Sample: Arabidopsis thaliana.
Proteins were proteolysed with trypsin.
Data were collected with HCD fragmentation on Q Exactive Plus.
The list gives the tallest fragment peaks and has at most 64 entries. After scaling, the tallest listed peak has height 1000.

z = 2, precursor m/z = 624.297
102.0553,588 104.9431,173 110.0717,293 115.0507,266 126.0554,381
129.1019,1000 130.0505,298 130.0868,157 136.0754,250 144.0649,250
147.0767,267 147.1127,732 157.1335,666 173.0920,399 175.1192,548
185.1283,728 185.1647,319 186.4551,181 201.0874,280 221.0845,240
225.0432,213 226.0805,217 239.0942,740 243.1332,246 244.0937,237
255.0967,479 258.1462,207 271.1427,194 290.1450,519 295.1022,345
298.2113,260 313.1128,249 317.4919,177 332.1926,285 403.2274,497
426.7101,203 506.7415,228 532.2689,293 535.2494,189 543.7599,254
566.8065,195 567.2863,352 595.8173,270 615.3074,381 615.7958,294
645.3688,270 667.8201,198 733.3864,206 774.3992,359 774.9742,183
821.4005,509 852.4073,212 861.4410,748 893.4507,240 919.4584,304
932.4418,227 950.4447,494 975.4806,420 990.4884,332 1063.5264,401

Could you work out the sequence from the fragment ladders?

The precursor ion at m/z 624.297 carries charge 2+, so its neutral mass is 1246.579 Da.

Take water plus a proton (19.018) as the start and read the y series from the C-terminus:
y1 175.1192: +156.1014 = R
y2 290.1450: +115.0258 = D
y3 403.2274: +113.0824 = L/I
y(n) 645.3688: +242.1414 = a gap that could be E + L/I, or K + N
y(n) 774.3992: +129.0304 = E
y(n) 861.4410: +87.0418 = S
y(n) 975.4806: +114.0396 = N
Delta mass, final y ion to intact peptide (MH+): 272.11 = an unread stretch

That gives [gap 272.11]NSE[gap 242.1414]LDR; these steps do not settle the rest. Any L could be I.

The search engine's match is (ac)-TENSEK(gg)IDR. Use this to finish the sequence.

272.11 = (ac)-TE (calculated 272.101)
242.1414 = K(gg) (calculated 242.138)
The peptide's calculated mass is 1246.579 Da.

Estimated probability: 0.99
Annotation: imm E 102.0553, b_1 144.0649, y_1 175.1192, b_2-18 255.0967, y_2 290.1450, y_3 403.2274, y_8-18^2+ 543.7599, y_4 645.3688, y_5 774.3992, y_6 861.4410, y_7 975.4806